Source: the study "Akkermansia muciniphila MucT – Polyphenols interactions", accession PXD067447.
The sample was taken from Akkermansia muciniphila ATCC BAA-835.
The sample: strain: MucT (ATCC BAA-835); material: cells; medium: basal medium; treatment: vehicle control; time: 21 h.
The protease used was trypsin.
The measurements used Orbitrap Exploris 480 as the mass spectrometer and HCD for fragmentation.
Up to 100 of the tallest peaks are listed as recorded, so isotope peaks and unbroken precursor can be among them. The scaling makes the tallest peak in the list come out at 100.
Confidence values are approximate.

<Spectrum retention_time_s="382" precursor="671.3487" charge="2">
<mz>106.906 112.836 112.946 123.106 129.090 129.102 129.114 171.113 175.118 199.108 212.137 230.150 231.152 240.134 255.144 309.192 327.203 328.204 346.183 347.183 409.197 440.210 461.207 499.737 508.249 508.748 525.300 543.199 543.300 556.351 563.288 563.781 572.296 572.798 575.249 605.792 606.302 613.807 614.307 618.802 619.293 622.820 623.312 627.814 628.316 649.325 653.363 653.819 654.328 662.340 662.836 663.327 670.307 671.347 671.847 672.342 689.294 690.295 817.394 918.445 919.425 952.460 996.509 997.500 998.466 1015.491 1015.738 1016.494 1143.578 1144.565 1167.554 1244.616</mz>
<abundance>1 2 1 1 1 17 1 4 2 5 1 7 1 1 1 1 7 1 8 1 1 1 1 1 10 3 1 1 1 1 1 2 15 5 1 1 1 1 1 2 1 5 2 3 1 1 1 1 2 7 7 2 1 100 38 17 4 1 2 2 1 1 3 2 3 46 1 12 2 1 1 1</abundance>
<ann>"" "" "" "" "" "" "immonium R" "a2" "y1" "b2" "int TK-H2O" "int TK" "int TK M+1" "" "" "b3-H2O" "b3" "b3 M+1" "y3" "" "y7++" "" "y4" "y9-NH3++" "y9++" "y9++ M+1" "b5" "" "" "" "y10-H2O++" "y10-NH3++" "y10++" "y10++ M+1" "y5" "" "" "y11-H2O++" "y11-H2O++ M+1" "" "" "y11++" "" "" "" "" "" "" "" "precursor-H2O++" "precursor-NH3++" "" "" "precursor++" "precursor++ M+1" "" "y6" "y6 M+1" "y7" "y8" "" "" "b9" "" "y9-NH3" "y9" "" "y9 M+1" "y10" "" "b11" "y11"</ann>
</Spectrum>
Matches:
* PTKPTKNNDGNR (99%)
Mods: none
Molecular formula: C54H92N20O20
Theoretical neutral mass: 1340.6797 Da
Mass error: +2.4 ppm
Organism: Akkermansia muciniphila
Stretches of unproven order: G10-N11